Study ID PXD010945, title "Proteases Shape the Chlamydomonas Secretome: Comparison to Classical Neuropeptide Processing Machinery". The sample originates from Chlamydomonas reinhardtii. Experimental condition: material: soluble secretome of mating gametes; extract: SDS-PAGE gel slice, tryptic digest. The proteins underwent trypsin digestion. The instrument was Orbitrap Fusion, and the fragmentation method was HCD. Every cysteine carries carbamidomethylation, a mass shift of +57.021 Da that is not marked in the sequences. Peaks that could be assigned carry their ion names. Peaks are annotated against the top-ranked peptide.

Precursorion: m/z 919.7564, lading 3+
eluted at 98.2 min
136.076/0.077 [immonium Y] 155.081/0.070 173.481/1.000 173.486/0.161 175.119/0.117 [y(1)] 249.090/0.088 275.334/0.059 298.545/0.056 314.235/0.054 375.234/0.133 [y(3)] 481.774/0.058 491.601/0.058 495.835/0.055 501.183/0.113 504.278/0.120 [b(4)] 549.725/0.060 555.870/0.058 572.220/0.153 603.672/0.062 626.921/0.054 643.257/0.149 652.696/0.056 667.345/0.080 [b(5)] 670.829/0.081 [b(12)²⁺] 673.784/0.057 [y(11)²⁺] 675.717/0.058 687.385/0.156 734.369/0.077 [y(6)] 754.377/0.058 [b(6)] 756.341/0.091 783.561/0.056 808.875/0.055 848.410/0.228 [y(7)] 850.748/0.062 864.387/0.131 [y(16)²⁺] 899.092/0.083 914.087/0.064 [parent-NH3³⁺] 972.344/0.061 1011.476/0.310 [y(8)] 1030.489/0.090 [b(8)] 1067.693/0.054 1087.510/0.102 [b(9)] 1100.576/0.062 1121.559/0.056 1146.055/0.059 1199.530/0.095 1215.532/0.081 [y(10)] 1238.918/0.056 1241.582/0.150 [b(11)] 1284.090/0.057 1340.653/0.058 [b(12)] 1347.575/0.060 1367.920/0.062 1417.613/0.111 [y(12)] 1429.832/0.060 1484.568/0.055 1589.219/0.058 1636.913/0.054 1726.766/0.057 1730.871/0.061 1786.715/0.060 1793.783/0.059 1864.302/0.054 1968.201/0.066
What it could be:
#1 KFEVYSFEGPGVAMGM[+15.9949]YNTEESIR [50%]
#2 KFEVYSFEGPGVAM[+15.9949]GMYNTEESIR [50%]
Source protein: Isocitrate dehydrogenase [NADP] (CHLRE_04g214500v5, A0A2K3DTT8)
Protein positions: 197-220
Observed mass: 2756.247 Da